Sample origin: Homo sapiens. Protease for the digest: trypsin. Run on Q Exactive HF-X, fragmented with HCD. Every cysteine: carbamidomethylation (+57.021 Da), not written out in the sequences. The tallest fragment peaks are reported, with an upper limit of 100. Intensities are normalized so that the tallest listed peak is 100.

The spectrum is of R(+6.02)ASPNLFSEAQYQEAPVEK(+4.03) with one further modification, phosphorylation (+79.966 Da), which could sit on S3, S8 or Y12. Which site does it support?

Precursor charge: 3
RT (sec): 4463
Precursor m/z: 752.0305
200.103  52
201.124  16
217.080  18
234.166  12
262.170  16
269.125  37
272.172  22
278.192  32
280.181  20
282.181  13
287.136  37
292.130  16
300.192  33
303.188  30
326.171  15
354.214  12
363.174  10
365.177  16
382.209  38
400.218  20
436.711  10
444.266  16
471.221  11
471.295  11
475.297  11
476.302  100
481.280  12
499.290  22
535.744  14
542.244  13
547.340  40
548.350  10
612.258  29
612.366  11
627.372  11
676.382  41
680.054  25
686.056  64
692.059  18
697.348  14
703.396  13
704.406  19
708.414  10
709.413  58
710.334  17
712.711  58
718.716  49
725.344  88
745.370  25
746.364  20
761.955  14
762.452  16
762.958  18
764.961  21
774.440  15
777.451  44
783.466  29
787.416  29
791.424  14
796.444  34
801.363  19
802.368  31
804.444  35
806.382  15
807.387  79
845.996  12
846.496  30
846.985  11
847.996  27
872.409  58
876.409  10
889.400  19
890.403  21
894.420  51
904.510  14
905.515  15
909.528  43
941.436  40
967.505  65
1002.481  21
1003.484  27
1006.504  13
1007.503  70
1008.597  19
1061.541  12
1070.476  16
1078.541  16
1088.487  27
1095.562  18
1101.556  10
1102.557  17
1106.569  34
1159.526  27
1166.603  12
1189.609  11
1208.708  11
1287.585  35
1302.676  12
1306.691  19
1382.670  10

Fits S3, not S8: b5 at 612.258, b6 at 725.344 and b7 at 872.409. Modification at S3 explains b6 at 725.344, b7 at 872.409 and y8 at 967.505; modification at Y12 does not. The position is S3, as in R(+6.02)AS(+79.97)PNLFSEAQYQEAPVEK(+4.03).

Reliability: 99%
Peak labels: 234.166 (b2) | 262.170 (y2-H2O) | 280.181 (y2) | 303.188 (b3-H3PO4) | 326.171 (PVE internal) | 363.174 (b6^2) | 436.711 (b7^2) | 471.221 (b8-H2O^2) | 476.302 (y4) | 535.744 (b9-H2O^2) | 547.340 (y5) | 612.258 (b5) | 627.372 (b6-H3PO4) | 676.382 (y6) | 697.348 (a6) | 725.344 (b6) | 774.440 (b7-H3PO4) | 787.416 (y7-NH3) | 804.444 (y7) | 872.409 (b7) | 941.436 (b8-H2O) | 967.505 (y8) | 1003.484 (b18-H3PO4^2) | 1061.541 (b10-H3PO4) | 1070.476 (b9-H2O) | 1078.541 (y9-NH3) | 1088.487 (b9) | 1095.562 (y9) | 1159.526 (b10) | 1166.603 (y10) | 1189.609 (b11-H3PO4) | 1287.585 (b11) | 1382.670 (y12)